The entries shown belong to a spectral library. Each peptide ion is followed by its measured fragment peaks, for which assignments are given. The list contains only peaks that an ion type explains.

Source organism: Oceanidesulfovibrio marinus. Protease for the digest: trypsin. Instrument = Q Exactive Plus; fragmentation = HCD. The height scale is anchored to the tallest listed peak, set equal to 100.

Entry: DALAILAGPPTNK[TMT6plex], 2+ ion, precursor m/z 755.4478
230.170 36 whole tag
242.149 8 int. LAG
256.165 7 int. ALA
300.155 33 b3+
371.191 52 b4+
376.275 36 y1+
410.203 100 int. PPTN
484.276 22 b5+
688.418 8 y4+
785.472 52 y5+
842.493 53 y6+
913.532 23 y7+
1026.613 14 y8+
Certainty: 98%

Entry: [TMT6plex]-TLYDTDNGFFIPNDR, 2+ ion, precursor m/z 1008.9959
120.081 11 Imm-F
158.092 6 y1-NH3+
175.119 100 y1+
230.170 75 whole tag
303.223 6 a1+
331.217 26 b1+
444.300 17 b2+
484.215 15 y4-NH3+
501.241 36 y4+
607.365 11 b3+
722.392 33 b4+
938.466 24 b6+
999.989 10 precursor-H2O++
1000.490 27 precursor-NH3++
1000.991 36 precursor-NH3++ isotope
1079.533 20 y9+
1256.593 6 b9+
1295.600 17 y11+
1403.662 10 b10+
1410.631 6 y12+
1516.752 15 b11+
1573.690 7 y13+
Certainty: 99%

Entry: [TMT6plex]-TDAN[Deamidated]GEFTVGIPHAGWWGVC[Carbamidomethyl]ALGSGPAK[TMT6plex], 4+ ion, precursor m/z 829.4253
120.081 24 Imm-F
133.043 25 Imm-C(cam)
159.091 6 Imm-W
185.128 7 int. AL
204.080 6 int. C[Carbamidomethyl]A-CO
230.170 16 whole tag
232.075 10 int. C[Carbamidomethyl]A
235.118 6 int. PH
272.686 55 y3++
301.197 14 y4++
364.218 14 y6-H2O++
376.275 50 y1+
446.243 6 b2+
447.312 22 y2+
544.365 100 y3+
601.386 62 y4+
632.307 21 b4+
688.418 29 y5+
727.428 13 y6-H2O+
745.439 70 y6+
818.371 20 b6+
840.419 8 b15-H2O++
858.525 10 y7+
942.458 11 b16++
965.441 9 b7+
1035.498 10 b17++
1048.475 10 b8-H2O+
1064.009 21 b18++
1066.481 8 b8+
1113.543 26 b19++
1193.558 7 b20++
1222.576 15 b10+
1229.075 12 b21++
1335.660 19 b11+
Certainty: 98%